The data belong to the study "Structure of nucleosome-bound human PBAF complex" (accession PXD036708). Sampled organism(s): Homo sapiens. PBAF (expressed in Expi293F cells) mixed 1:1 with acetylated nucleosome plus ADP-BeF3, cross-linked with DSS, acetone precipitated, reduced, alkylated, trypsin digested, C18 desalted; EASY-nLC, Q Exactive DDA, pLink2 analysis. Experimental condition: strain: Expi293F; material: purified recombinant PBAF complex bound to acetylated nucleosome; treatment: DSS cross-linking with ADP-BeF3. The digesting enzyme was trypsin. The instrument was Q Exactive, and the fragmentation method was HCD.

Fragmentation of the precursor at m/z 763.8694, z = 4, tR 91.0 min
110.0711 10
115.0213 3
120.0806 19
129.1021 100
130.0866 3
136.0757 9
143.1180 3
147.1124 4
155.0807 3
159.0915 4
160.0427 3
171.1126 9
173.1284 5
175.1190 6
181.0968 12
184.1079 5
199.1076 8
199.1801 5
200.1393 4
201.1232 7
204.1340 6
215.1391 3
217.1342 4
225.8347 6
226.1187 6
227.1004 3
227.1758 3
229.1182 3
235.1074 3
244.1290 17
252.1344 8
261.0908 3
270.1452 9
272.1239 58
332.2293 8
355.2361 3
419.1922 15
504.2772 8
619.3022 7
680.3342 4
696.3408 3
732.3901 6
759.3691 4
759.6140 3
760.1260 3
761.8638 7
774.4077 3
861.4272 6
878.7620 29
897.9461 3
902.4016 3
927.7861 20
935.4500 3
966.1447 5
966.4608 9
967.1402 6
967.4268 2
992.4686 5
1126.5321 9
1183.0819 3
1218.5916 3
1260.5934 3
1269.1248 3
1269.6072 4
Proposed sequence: (+57.02)-VDFPTAIGMVVERDDGSTLMEIDGDKGK, medium; VD(+57.02)FPTAIGMVVERDDGSTLMEIDGDKGK, very low
These differ only in where the modification sits.
Measured neutral mass: 3051.448 Da
Peak assignments (best match):
mz,ion
147.1124,y1
204.1340,y2
332.2293,y3
504.2772,y5
619.3022,y6
732.3901,y7
861.4272,y8
992.4686,y9
1126.5321,y21^2
1183.0819,y22^2
1218.5916,y23^2
1269.1248,y24^2
878.7620,y25^3
927.7861,y26^3
272.1239,b2
419.1922,b3
130.0866,y1-NH3
1260.5934,y24-NH3^2
129.1021,a1
244.1290,a2
759.3691,precursor-H2O^4
759.6140,precursor-NH3^4
143.1180,internal-IG-CO
171.1126,internal-IG
181.0968,internal-PT-H2O
199.1076,internal-PT
201.1232,internal-VE-CO
215.1391,internal-TL
229.1182,internal-VE
252.1344,internal-PTA-H2O
261.0908,internal-ME
270.1452,internal-PTA
120.0806,immonium F